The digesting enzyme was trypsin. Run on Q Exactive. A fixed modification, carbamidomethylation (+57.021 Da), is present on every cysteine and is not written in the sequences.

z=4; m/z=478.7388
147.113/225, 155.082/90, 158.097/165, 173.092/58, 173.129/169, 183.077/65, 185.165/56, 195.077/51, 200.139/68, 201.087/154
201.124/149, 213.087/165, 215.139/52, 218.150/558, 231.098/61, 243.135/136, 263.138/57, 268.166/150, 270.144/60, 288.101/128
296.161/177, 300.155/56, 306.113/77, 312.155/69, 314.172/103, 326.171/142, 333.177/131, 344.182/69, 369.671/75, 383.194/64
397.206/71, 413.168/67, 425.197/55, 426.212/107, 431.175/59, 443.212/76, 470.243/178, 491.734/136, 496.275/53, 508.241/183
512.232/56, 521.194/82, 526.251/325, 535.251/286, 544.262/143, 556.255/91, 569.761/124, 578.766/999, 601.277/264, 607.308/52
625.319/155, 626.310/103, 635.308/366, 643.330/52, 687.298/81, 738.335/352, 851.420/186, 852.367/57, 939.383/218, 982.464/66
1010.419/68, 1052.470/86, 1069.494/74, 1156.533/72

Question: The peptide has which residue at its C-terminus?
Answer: Lysine, symbol K.

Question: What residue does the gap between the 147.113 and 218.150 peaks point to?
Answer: The match is alanine (A): gap 71.037, residue mass 71.037.

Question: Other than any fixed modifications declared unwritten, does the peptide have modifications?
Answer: Nope.

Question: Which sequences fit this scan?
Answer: EAIETVISSMLHMHDAK
Probability correct: 0.99
Could also be: nothing close

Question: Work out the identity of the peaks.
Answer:
m/z 147.113: y1
m/z 173.092: a2
m/z 183.077: b2-H2O
m/z 200.139: y2-H2O
m/z 201.087: b2
m/z 201.124: y2-NH3
m/z 213.087: ET-H2O internal
m/z 215.139: IE-CO internal
m/z 218.150: y2
m/z 231.098: ET internal
m/z 243.135: IE internal
m/z 288.101: SSM-H2O internal
m/z 296.161: b3-H2O
m/z 306.113: SSM internal
m/z 314.172: b3
m/z 326.171: IET-H2O internal
m/z 333.177: y3
m/z 344.182: IET internal
m/z 369.671: y6++
m/z 426.212: y7++
m/z 443.212: b4
m/z 491.734: y8++
m/z 521.194: HMHD internal
m/z 526.251: b5-H2O
m/z 535.251: y9++
m/z 544.262: b5
m/z 569.761: y10-H2O++
m/z 578.766: y10++
m/z 601.277: y5
m/z 625.319: b6-H2O
m/z 635.308: y11++
m/z 643.330: b6
m/z 738.335: y6
m/z 851.420: y7
m/z 982.464: y8
m/z 1052.470: y9-NH3
m/z 1069.494: y9
m/z 1156.533: y10

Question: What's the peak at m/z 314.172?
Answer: The annotation at m/z 314.172 is b3, which stands for the first 3 residues (EAI), charge 1+.

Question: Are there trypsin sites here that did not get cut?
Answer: No, none.

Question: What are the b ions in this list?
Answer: b2, b3, b4, b5 and b6.